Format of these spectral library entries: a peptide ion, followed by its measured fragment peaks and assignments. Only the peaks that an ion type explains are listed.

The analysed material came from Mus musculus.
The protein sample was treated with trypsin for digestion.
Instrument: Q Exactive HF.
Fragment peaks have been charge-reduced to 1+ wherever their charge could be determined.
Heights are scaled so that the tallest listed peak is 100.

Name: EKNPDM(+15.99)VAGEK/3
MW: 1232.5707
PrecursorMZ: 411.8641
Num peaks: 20
147.113 30 y1
187.072 5 internal GE
213.087 7 internal PD
240.134 32 b2-H2O
258.145 19 b2
276.155 10 y2
283.632 8 b5-H2O 2+
333.177 47 y3
354.177 23 b3-H2O
360.123 14 internal PDM(+15.99)
404.214 100 y4
451.229 5 b4-H2O
503.283 42 y5
566.258 47 b5-H2O
586.320 14 y6-CH4SO
650.320 13 y6
713.292 36 b6-H2O
798.400 14 y8-CH4SO
862.398 9 y8
912.441 5 y9-CH4SO
Confidence: 0.99